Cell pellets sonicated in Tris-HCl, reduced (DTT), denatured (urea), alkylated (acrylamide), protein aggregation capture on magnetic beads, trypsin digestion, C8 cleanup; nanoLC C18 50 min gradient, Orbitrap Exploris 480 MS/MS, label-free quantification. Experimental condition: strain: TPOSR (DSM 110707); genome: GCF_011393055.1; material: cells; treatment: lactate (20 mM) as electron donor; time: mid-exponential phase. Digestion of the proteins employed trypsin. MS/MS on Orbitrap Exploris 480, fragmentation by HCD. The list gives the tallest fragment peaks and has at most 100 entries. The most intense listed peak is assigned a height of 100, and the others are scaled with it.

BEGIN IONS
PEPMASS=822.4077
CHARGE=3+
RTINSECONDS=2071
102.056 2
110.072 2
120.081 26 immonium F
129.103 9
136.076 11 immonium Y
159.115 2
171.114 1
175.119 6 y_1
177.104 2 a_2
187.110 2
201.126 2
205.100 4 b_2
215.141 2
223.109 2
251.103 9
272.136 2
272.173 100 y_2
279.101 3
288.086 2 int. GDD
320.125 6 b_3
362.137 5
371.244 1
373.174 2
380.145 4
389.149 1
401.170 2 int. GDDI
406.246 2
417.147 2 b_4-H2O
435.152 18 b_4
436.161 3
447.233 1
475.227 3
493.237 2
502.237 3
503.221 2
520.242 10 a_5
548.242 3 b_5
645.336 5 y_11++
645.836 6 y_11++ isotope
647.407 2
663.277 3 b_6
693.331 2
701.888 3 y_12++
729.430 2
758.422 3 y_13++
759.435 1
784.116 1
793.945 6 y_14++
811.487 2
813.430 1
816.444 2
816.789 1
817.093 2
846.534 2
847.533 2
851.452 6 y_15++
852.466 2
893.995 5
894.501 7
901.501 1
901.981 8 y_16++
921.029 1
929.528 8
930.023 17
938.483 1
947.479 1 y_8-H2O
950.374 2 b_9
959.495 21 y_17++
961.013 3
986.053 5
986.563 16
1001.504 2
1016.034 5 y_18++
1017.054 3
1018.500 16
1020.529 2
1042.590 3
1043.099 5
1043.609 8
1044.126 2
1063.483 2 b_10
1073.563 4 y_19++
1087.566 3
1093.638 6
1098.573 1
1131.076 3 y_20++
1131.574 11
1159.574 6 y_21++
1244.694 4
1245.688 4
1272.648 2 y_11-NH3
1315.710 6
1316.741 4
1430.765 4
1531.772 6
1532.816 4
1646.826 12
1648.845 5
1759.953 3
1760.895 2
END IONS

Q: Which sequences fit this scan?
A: FGDDIDTDAIIPARYLNTSDPR [99%]

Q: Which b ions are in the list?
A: b2, b3, b4, b5, b6, b9 and b10.

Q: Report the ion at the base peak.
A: Identity of m/z 272.173: y_2 - the last 2 residues (PR), charge 1+.

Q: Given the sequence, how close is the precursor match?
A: Using the theoretical m/z of 822.4030, one obtains an error of +5.8 ppm.